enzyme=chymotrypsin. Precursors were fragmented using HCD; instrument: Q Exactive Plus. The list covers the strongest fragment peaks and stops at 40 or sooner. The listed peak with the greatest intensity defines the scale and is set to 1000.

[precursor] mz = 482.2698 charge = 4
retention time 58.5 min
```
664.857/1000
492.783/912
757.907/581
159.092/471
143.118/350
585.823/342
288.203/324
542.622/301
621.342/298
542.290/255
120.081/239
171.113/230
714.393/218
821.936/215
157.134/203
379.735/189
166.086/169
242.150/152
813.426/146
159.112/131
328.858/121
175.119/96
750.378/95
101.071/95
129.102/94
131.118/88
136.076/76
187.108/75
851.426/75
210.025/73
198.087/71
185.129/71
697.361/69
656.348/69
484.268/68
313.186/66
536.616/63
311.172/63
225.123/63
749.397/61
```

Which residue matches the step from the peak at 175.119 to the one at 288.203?
The two peaks differ by 113.084; this matches leucine or isoleucine (L/I), residue mass 113.084.

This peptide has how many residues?
Length: 17 residues.

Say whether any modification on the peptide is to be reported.
Negative.

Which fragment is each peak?
175.119 (y(1) +R); 288.203 (y(2) +I); 379.735 (y(6)(2+)); 492.783 (y(8)(2+) +PE); 328.858 (y(8)(3+)); 585.823 (y(9)(2+) +W); 621.342 (y(10)(2+) +A); 664.857 (y(11)(2+) +S); 714.393 (y(12)(2+) +V); 757.907 (y(13)(2+) +S); 821.936 (y(14)(2+) +Q); 171.113 (b(2) +VA); 484.268 (y(8)-NH3(2+)); 656.348 (y(11)-NH3(2+)); 749.397 (y(13)-NH3(2+)); 813.426 (y(14)-NH3(2+)); 143.118 (a(2)); 157.134 (internal AI-CO); 159.112 (internal SV-CO); 185.129 (internal AI); 187.108 (internal SV); 242.150 (internal IQ); 313.186 (internal AIQ); 697.361 (internal PEKRGE); 101.071 (imm Q); 159.092 (imm W)

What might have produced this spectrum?
VAIQSVSAWPEKRGEIR
Assignment confidence: 99%

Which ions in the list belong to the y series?
y1, y2, y6, y8, y9, y10, y11, y12, y13 and y14.

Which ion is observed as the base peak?
The ion at m/z 664.857 is y(11)(2+), corresponding to the last 11 residues (SAWPEKRGEIR), charge 2+.

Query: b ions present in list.
b2.